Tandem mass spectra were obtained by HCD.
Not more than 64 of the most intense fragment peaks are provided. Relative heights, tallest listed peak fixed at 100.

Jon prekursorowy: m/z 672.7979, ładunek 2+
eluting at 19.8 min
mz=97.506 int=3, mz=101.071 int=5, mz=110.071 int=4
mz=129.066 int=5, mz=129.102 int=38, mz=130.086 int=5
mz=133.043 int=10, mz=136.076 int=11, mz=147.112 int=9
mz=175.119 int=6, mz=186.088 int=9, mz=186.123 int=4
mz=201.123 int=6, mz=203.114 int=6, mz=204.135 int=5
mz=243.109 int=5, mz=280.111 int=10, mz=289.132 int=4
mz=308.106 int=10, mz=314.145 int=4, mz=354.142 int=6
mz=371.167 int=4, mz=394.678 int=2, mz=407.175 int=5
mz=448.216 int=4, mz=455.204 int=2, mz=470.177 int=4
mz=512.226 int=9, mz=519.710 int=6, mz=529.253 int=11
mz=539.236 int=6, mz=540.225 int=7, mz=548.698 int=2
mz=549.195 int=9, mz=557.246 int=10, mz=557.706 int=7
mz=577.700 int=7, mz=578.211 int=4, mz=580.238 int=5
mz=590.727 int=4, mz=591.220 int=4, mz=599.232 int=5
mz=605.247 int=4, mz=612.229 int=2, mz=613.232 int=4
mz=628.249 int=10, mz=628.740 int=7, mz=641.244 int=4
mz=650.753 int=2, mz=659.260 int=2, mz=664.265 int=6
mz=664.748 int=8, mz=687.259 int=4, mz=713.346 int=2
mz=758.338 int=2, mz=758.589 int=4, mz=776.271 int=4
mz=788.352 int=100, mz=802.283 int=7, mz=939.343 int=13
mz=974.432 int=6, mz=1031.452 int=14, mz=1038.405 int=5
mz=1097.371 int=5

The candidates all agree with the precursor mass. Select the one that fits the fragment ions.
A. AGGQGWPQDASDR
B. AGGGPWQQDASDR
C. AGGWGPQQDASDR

AGGQGWPQDASDR, choice A. b and y ions that find a matching peak: 11 for A, 5 for B and 4 for C.

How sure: secure
Labelled peaks: a2 at 101.071; b2 at 129.066; y1 at 175.119; b3 at 186.088; int. GGQ at 243.109; b4 at 314.145; b5-NH3 at 354.142; b5 at 371.167; y7++ at 394.678; y4 at 448.216; a6 at 529.253; b6-H2O at 539.236; b6 at 557.246; y7 at 788.352; y8 at 974.432; y9 at 1031.452